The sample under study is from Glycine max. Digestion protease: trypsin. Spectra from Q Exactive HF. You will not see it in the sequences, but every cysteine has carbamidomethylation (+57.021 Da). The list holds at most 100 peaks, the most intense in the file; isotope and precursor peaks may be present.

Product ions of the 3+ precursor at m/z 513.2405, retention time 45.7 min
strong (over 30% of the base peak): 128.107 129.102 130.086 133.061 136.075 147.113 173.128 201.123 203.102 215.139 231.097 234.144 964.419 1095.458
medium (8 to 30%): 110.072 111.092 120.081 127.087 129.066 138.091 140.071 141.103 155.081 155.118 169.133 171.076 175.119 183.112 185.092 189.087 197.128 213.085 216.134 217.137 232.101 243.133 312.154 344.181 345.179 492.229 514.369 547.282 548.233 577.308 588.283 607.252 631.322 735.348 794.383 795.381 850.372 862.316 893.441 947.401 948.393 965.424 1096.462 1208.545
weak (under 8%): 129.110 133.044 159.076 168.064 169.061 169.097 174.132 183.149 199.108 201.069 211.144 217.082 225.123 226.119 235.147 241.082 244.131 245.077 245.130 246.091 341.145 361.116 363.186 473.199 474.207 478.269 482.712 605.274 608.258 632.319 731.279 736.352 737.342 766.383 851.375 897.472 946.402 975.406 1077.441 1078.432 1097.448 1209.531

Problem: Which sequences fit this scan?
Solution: VTEIMNDKDEESK
Confidence: very high
Could also be: -

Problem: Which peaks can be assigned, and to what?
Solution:
147.113,y1
234.144,y2
363.186,y3
492.229,y4
607.252,y5
735.348,y6
850.372,y7
964.419,y8
482.712,y8(2+)
1095.458,y9
548.233,y9(2+)
1208.545,y10
201.123,b2
129.102,y1-18
130.086,y1-17
216.134,y2-18
345.179,y3-18
946.402,y8-18
947.401,y8-17
1077.441,y9-18
1078.432,y9-17
183.112,b2-18
312.154,b3-18
173.128,a2
344.181,internal TEI
361.116,internal MND
473.199,internal NDKD
174.132,a2 isotope
235.147,y2 isotope
608.258,y5 isotope
736.352,y6 isotope
851.375,y7 isotope
965.424,y8 isotope
1096.462,y9 isotope

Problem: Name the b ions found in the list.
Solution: b2.

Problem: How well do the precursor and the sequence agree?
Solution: Calculated m/z: 513.2399; error: +1.2 ppm.

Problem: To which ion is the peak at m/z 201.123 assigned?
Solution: m/z 201.123 is b2: the first 2 residues (VT), charge 1+.

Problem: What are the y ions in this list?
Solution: y1, y2, y3, y4, y5, y6, y7, y8, y9 and y10.